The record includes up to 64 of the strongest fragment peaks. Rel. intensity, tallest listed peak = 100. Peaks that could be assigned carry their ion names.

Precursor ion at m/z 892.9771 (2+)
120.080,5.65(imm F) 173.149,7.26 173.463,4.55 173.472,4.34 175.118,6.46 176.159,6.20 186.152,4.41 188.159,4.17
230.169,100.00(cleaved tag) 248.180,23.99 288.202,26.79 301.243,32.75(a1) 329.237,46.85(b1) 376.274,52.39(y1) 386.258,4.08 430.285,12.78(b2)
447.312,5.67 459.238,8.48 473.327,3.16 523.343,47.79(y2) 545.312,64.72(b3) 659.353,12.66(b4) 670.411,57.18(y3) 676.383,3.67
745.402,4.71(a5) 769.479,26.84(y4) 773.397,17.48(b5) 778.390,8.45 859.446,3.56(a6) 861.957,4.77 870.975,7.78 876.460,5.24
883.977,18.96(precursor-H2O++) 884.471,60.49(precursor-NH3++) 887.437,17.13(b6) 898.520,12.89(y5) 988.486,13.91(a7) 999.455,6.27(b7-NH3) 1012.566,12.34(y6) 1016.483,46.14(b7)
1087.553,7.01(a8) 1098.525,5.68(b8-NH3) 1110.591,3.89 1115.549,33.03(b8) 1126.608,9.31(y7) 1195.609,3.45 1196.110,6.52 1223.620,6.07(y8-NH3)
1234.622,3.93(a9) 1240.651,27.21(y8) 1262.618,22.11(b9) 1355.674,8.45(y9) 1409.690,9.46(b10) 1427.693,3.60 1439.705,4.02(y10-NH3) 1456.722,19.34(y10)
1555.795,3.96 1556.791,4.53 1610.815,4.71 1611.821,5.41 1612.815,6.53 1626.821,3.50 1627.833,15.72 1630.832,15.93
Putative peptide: (+229.16)-VTDNNNEVFFK(+229.16)
Posterior probability: 99%
PTMs: a TMT 6/10/11-plex tag on the N-terminus and a TMT 6/10/11-plex tag on K11 | Mass error: -6.4 ppm | Explained intensity: 79% | Cleavages seen: 10 of 10 | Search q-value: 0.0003 | Neutral mass: 1783.940 Da | Order taken from the database: none

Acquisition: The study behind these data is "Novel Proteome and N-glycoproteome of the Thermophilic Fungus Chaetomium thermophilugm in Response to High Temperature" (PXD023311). The sample is from Thermochaetoides thermophila. Recorded for this sample: strain: CGMCC 3.17990; material: mycelium; medium: CCM medium; time: 3 days growth; temperature: 30, 50 and 55 °C mixed in one TMT set; fraction: 17. Protein cleavage by trypsin. Fragmentation by HCD; spectra measured on Q Exactive Plus.